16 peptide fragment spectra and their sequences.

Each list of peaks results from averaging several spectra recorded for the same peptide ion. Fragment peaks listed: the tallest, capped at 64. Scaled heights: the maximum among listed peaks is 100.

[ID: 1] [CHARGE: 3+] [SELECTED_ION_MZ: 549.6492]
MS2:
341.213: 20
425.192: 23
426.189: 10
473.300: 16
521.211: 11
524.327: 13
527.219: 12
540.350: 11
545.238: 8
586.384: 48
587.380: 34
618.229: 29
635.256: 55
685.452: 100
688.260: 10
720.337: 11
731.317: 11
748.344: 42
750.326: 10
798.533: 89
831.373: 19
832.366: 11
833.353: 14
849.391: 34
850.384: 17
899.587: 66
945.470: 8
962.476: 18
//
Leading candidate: KTMC[Carbamidomethyl]NITIVLNIVK
Confidence in the match: 99%
Formula: C72H131N19O20S2
Bonds covered: 7 of 13
Protein match: Large ribosomal subunit protein uL22c (rpl22, P06589)
What each peak is:
473.300 y4
586.384 y5
685.452 y6
798.533 y7
899.587 y8
521.211 b4
635.256 b5
748.344 b6
849.391 b7
425.192 b7 2+
962.476 b8
618.229 b5-NH3
731.317 b6-NH3
831.373 b7-H2O
832.366 b7-NH3
945.470 b8-NH3
720.337 a6
341.213 internal LNI
587.380 y5 iso1
850.384 b7 iso1

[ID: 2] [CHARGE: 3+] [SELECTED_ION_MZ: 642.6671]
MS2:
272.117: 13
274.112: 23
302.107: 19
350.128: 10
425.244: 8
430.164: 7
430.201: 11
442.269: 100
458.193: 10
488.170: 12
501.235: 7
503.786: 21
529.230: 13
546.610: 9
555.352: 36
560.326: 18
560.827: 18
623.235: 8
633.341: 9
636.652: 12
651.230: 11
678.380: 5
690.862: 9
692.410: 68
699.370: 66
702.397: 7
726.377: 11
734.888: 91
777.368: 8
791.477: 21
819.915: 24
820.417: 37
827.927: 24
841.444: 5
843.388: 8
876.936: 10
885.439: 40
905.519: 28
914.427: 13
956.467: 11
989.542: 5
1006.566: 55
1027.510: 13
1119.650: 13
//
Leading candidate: GVDWADYITNVHIPGLR
Confidence in the match: 99%
Formula: C88H132N24O25
Bonds covered: 11 of 16
What each peak is:
442.269 y4
555.352 y5
692.410 y6
791.477 y7
905.519 y8
1006.566 y9
503.786 y9 2+
1119.650 y10
560.326 y10 2+
699.370 y12 2+
734.888 y13 2+
827.927 y14 2+
885.439 y15 2+
272.117 b3
458.193 b4
529.230 b5
425.244 y4-NH3
989.542 y9-NH3
633.341 y11-NH3 2+
690.862 y12-NH3 2+
726.377 y13-NH3 2+
876.936 y15-NH3 2+
430.201 a4
501.235 a5
636.652 p-H2O 3+
274.112 internal DW-CO
302.107 internal DW
350.128 internal ADY
488.170 internal DWAD
560.827 y10 2+ iso1

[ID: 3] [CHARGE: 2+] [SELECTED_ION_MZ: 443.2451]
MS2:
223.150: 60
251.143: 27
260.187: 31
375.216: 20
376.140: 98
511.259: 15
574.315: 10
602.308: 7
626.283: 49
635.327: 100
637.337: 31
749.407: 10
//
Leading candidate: HLPYDLK
Confidence in the match: 95%
Formula: C42H64N10O11
Bonds covered: 3 of 6
What each peak is:
260.187 y2
375.216 y3
635.327 y5
251.143 b2
511.259 b4
626.283 b5
223.150 a2
376.140 internal PYD

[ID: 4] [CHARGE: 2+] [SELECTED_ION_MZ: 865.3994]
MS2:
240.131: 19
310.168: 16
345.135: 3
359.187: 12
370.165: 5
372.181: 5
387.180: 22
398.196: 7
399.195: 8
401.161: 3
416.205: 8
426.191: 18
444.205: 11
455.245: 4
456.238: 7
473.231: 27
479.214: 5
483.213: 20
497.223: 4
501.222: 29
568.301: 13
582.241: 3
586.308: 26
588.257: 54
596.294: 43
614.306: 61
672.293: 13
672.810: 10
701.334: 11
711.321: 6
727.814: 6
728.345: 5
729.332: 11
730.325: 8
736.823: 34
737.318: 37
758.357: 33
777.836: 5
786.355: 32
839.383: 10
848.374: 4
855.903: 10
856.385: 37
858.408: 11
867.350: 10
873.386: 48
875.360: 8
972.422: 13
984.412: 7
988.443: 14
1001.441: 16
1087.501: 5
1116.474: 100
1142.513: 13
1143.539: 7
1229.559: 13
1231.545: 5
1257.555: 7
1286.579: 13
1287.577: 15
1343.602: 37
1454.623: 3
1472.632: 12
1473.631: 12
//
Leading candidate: GTVEGGIN[Deamidated]QDGIDYYK
Confidence in the match: 98%
Formula: C75H112N18O29
Bonds covered: 13 of 15
Protein match: 4-hydroxy-7-methoxy-3-oxo-3,4-dihydro-2H-1,4-benzoxazin-2-yl glucoside beta-D-glucosidase 2, chloroplastic (GLU2, Q41761)
What each peak is:
310.168 y2
473.231 y3
588.257 y4
701.334 y5
758.357 y6
873.386 y7
1001.441 y8
1116.474 y9
1229.559 y10
1286.579 y11
1343.602 y12
672.293 y12 2+
1472.632 y13
736.823 y13 2+
786.355 y14 2+
387.180 b4
444.205 b5
501.222 b6
614.306 b7
729.332 b8
972.422 b10
1142.513 b12
1257.555 b13
984.412 y8-NH3
1454.623 y13-H2O
727.814 y13-H2O 2+
777.836 y14-NH3 2+
240.131 b3-H2O
426.191 b5-H2O
483.213 b6-H2O
596.294 b7-H2O
711.321 b8-H2O
839.383 b9-H2O
359.187 a4
416.205 a5
586.308 a7
856.385 p-H2O 2+
401.161 internal DGID
730.325 b8 iso1
737.318 y13 2+ iso1
1287.577 y11 iso1
1473.631 y13 iso1

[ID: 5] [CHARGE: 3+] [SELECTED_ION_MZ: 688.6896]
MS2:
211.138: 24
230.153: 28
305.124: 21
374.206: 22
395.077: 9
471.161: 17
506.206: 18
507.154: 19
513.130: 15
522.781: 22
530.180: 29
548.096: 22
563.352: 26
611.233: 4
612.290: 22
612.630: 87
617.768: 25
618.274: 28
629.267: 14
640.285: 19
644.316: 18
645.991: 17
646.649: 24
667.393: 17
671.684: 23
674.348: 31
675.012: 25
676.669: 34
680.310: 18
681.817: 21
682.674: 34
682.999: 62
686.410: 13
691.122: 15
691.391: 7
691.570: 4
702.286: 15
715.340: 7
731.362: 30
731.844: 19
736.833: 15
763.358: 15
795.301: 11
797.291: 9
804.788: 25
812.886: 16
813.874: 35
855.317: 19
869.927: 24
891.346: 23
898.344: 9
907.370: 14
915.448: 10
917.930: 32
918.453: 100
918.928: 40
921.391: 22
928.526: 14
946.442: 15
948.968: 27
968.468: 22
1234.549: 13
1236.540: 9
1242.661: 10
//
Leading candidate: KTPIYVKPQLTSDSGNC[Carbamidomethyl]R
Confidence in the match: 90%
Formula: C88H146N26O29S
Bonds covered: 8 of 17
What each peak is:
506.206 y4
795.301 y7
1234.549 y11
617.768 y11 2+
681.817 y12 2+
731.362 y13 2+
812.886 y14 2+
917.930 y16 2+
968.468 y17 2+
645.991 y17 3+
230.153 b2
682.674 p-H2O 3+
682.999 p-NH3 3+
374.206 internal PIY
618.274 y11 2+ iso1

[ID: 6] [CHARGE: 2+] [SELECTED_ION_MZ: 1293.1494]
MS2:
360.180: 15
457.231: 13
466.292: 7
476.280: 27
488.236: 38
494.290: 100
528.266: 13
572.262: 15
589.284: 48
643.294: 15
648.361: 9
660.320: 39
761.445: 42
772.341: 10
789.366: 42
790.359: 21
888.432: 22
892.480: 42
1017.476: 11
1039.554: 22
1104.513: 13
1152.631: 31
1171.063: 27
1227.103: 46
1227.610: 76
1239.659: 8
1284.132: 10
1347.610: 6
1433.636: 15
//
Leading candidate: IPPSVPGIMFLSGGQSEVEATQNLN
Confidence in the match: 99%
Formula: C113H181N29O38S
Bonds covered: 15 of 24
What each peak is:
360.180 y3
488.236 y4
589.284 y5
660.320 y6
789.366 y7
888.432 y8
1017.476 y9
1104.513 y10
1433.636 y14
494.290 b5
648.361 b7
761.445 b8
892.480 b9
1039.554 b10
1152.631 b11
1239.659 b12
572.262 y5-NH3
643.294 y6-NH3
772.341 y7-NH3
476.280 b5-H2O
466.292 a5
1284.132 p-H2O 2+
457.231 internal TQNL
790.359 y7 iso1

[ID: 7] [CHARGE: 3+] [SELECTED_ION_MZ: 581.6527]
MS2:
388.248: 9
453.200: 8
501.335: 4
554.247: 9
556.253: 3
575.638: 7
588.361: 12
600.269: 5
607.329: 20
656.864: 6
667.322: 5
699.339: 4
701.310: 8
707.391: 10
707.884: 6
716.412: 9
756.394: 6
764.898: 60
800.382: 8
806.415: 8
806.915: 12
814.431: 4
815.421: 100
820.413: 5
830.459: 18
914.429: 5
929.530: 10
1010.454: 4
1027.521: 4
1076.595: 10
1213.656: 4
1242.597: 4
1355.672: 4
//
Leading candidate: ITDTVHFVNQSILQK
Confidence in the match: 99%
Formula: C78H127N21O24
Bonds covered: 12 of 14
What each peak is:
388.248 y3
501.335 y4
588.361 y5
716.412 y6
830.459 y7
929.530 y8
1076.595 y9
1213.656 y10
607.329 y10 2+
656.864 y11 2+
707.391 y12 2+
764.898 y13 2+
815.421 y14 2+
667.322 b6
1027.521 b9
1242.597 b11
1355.672 b12
756.394 y13-NH3 2+
806.415 y14-H2O 2+
806.915 y14-NH3 2+
575.638 p-H2O 3+
453.200 internal DTVH
707.884 y12 2+ iso1

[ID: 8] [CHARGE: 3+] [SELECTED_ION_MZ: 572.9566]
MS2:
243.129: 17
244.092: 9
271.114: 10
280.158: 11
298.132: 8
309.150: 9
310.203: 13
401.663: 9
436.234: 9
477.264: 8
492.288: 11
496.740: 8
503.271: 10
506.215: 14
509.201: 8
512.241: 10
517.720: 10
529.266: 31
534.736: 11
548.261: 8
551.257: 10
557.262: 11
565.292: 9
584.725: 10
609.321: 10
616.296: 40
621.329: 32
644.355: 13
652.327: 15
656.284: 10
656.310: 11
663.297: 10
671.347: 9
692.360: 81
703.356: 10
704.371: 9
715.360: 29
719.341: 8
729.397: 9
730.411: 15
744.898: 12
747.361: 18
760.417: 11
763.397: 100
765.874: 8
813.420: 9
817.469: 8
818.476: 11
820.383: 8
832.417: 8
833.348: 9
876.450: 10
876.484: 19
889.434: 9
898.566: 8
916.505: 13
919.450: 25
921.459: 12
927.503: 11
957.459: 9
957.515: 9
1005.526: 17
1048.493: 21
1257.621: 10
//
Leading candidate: IEQANIEGFVSPQER
Confidence in the match: 90%
Formula: C74H117N21O26
Bonds covered: 6 of 14
What each peak is:
529.266 y4
616.296 y5
715.360 y6
919.450 y8
1048.493 y9
243.129 b2
512.241 y4-NH3
1257.621 y11-H2O
652.327 b6-NH3

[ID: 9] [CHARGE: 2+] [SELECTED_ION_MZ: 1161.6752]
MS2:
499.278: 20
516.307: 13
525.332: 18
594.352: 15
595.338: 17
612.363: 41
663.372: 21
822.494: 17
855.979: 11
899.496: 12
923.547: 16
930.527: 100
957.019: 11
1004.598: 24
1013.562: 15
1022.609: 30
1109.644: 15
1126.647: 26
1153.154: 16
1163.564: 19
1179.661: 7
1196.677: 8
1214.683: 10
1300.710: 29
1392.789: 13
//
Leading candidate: LAILNSPLTVSSPVPGLFQQLK
Confidence in the match: 90%
Formula: C108H180N26O30
Bonds covered: 10 of 21
What each peak is:
516.307 y4
663.372 y5
930.527 y8
1126.647 y10
1300.710 y12
855.979 y16 2+
899.496 y17 2+
525.332 b5
612.363 b6
822.494 b8
923.547 b9
1022.609 b10
1109.644 b11
1196.677 b12
1392.789 b14
499.278 y4-NH3
594.352 b6-H2O
595.338 b6-NH3
1004.598 b10-H2O
1153.154 p-NH3 2+

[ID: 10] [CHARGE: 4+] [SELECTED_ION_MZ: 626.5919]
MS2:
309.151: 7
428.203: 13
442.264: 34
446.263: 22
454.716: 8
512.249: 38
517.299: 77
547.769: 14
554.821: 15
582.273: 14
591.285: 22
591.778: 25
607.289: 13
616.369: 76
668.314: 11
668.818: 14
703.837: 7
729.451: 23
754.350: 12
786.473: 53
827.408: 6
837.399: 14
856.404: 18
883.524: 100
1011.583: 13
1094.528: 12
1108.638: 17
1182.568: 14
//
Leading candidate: ITPPGFHAFTPAASPGAPGLVAVATR
Confidence in the match: 90%
Formula: C116H179N31O31
Bonds covered: 8 of 25
What each peak is:
446.263 y4
517.299 y5
616.369 y6
729.451 y7
786.473 y8
883.524 y9
442.264 y9 2+
1011.583 y11
1108.638 y12
554.821 y12 2+
607.289 internal PPGFHA

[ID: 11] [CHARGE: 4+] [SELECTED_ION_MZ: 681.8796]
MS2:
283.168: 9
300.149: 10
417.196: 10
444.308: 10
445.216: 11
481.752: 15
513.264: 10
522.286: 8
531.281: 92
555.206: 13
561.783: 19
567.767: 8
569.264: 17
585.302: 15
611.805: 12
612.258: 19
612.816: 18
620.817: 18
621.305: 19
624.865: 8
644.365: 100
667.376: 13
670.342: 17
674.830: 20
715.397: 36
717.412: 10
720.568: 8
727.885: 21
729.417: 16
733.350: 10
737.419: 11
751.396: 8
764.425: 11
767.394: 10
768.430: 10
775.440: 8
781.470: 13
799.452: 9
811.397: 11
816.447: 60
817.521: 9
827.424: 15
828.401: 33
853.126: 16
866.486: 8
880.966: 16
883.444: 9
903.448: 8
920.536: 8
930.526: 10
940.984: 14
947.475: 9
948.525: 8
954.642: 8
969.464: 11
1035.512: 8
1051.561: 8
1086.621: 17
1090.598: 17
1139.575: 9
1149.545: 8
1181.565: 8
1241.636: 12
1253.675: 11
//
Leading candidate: ISGSLHMTIQTAVLIETLTALGAEVR
Confidence in the match: 90%
Formula: C119H206N32O38S
Bonds covered: 8 of 25
What each peak is:
531.281 y5
644.365 y6
715.397 y7
816.447 y8
827.424 b8
585.302 b11 2+
620.817 b12 2+
670.342 b13 2+
513.264 y5-H2O
1253.675 y24-H2O 2+
611.805 b12-H2O 2+
300.149 internal AEV

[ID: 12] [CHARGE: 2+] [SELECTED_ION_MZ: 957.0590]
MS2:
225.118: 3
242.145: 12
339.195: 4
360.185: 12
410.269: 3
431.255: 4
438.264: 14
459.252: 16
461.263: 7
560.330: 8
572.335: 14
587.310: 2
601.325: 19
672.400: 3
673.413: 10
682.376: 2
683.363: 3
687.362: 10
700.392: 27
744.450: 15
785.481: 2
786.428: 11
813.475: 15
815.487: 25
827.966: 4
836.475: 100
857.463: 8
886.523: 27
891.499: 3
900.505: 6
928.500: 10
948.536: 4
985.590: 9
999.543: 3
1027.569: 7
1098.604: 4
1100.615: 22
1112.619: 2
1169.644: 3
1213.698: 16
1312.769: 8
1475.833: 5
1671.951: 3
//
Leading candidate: IQPVYVIDVAAAIVNSLK
Confidence in the match: 99%
Formula: C89H149N21O25
Bonds covered: 14 of 17
What each peak is:
461.263 y4
560.330 y5
673.413 y6
744.450 y7
815.487 y8
886.523 y9
985.590 y10
1100.615 y11
1213.698 y12
1312.769 y13
1475.833 y14
1671.951 y16
836.475 y16 2+
900.505 y17 2+
242.145 b2
339.195 b3
438.264 b4
601.325 b5
700.392 b6
813.475 b7
928.500 b8
1027.569 b9
1098.604 b10
1169.644 b11
827.966 y16-NH3 2+
891.499 y17-H2O 2+
225.118 b2-NH3
682.376 b6-H2O
683.363 b6-NH3
410.269 a4
672.400 a6
785.481 a7
948.536 p-NH3 2+
360.185 internal PVY
459.252 internal PVYV
572.335 internal PVYVI
687.362 internal PVYVID

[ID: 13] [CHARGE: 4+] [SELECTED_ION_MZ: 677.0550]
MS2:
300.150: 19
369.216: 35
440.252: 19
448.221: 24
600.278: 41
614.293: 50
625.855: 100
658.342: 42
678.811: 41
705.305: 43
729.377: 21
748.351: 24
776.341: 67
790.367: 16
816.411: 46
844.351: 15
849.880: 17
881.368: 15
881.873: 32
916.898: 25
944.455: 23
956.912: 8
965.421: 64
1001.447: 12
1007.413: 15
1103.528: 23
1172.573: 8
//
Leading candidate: HVGGPPC[Carbamidomethyl]APAGVNHAEFYDEC[Carbamidomethyl]APPR
Confidence in the match: 90%
Formula: C117H169N35O36S2
Bonds covered: 11 of 24
What each peak is:
369.216 y3
440.252 y4
600.278 y5
844.351 y7
1007.413 y8
881.368 y15 2+
916.898 y16 2+
965.421 y17 2+
448.221 b5
705.305 b7
776.341 b8
944.455 b10
1001.447 b11
849.880 b17 2+
956.912 y17-NH3 2+
748.351 a8

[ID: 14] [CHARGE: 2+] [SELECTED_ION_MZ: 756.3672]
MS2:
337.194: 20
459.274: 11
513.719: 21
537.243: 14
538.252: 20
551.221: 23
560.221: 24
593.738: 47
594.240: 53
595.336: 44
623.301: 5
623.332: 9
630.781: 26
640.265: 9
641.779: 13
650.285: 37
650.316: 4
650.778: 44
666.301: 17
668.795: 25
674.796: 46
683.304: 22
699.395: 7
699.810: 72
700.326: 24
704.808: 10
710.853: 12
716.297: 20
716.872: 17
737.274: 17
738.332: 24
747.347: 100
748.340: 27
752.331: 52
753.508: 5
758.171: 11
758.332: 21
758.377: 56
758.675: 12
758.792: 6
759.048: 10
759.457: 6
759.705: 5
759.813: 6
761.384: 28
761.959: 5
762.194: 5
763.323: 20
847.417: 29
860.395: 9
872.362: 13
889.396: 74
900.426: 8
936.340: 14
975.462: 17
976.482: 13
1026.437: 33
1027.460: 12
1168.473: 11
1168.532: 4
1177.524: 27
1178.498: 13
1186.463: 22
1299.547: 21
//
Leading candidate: IVLC[Carbamidomethyl]HHSQSDTSK
Confidence in the match: 99%
Formula: C62H102N20O22S
Bonds covered: 10 of 12
What each peak is:
537.243 y5
752.331 y7
889.396 y8
1026.437 y9
513.719 y9 2+
1186.463 y10
593.738 y10 2+
1299.547 y11
650.285 y11 2+
699.810 y12 2+
623.332 b5
847.417 b7
975.462 b8
1177.524 b10
683.304 b12 2+
872.362 y8-NH3
1168.473 y10-H2O
641.779 y11-NH3 2+
630.781 b11-H2O 2+
674.796 b12-NH3 2+
595.336 a5
747.347 p-H2O 2+
594.240 y10 2+ iso1
650.778 y11 2+ iso1

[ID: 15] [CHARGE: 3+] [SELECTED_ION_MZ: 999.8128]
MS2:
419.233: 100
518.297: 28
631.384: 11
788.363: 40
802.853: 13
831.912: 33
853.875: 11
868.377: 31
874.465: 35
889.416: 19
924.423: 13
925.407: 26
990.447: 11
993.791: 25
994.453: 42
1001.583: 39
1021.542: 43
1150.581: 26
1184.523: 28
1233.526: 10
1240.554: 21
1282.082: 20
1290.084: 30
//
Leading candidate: IFQTDFHPAYDPNGMIEFNELVPFR
Confidence in the match: 90%
Formula: C140H197N33O39S
Bonds covered: 8 of 24
What each peak is:
419.233 y3
518.297 y4
631.384 y5
874.465 y7
1021.542 y8
1150.581 y9
831.912 y14 2+
889.416 b7
924.423 b16 2+
1240.554 b21 2+
1290.084 b22 2+
993.791 p-H2O 3+

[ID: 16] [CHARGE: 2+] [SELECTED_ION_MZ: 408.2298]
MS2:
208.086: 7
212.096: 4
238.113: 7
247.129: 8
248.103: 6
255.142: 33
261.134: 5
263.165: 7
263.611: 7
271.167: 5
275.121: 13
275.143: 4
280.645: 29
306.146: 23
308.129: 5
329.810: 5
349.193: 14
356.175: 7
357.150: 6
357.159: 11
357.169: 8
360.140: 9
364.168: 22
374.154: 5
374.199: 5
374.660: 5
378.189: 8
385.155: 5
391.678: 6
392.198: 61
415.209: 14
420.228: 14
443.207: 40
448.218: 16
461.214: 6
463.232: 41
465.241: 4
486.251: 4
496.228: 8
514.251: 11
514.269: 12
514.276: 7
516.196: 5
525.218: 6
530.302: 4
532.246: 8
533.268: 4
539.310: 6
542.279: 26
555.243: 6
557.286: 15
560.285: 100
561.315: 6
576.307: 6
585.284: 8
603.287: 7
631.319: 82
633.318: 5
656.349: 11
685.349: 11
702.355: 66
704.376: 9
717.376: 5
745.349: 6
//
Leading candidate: LAAPAHHV
Confidence in the match: 99%
Formula: C37H58N12O9
Bonds covered: 6 of 7
What each peak is:
255.142 y2
392.198 y3
463.232 y4
560.285 y5
280.645 y5 2+
631.319 y6
702.355 y7
247.129 internal HH-CO
275.121 internal HH
306.146 internal PAH
443.207 internal PAHH

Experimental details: The biological source of the sample is Zea mays. MS/MS fragmentation: CID.